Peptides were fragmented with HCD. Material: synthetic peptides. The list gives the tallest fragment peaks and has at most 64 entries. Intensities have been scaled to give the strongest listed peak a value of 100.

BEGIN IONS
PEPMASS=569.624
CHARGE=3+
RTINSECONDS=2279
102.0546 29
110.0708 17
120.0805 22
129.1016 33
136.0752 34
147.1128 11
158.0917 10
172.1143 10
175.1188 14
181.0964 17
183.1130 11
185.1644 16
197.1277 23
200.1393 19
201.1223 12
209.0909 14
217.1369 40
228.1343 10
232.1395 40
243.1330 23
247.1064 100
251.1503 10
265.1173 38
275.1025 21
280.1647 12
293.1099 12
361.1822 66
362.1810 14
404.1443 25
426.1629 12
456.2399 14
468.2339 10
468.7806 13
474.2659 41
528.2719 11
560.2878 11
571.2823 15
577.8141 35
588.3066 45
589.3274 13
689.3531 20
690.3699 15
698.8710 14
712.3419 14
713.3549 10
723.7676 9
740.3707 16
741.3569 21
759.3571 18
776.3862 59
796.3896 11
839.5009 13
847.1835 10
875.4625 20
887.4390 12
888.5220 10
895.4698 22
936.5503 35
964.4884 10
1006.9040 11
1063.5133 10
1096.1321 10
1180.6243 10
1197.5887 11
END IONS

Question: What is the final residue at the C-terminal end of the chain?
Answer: Arginine, R.

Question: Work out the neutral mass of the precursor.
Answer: 1705.850 Da, obtained as 3 × (m/z − 1.00728).

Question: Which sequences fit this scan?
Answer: EYELVTPVSTNLEGR, 0.99

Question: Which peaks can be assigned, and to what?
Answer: 102.0546 -> a1, 136.0752 -> immonium Y, 158.0917 -> y1-17, 175.1188 -> y1, 181.0964 -> y3(2+), 183.1130 -> internal VT-18, 197.1277 -> internal PV, 200.1393 -> internal NL-28, 201.1223 -> internal VT, 228.1343 -> internal NL, 232.1395 -> y2, 243.1330 -> internal EL, 265.1173 -> a2, 275.1025 -> b2-18, 293.1099 -> b2, 361.1822 -> y3, 404.1443 -> b3-18, 474.2659 -> y4, 528.2719 -> y10-18(2+), 571.2823 -> y5-17, 577.8141 -> y11-18(2+), 588.3066 -> y5, 689.3531 -> y6, 698.8710 -> y13-18(2+), 759.3571 -> y7-17, 776.3862 -> y7, 875.4625 -> y8

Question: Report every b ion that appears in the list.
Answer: b2.

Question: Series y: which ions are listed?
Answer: y1, y2, y3, y4, y5, y6, y7 and y8.

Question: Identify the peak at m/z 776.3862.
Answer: m/z 776.3862: y7, the last 7 residues (STNLEGR), charge 1+.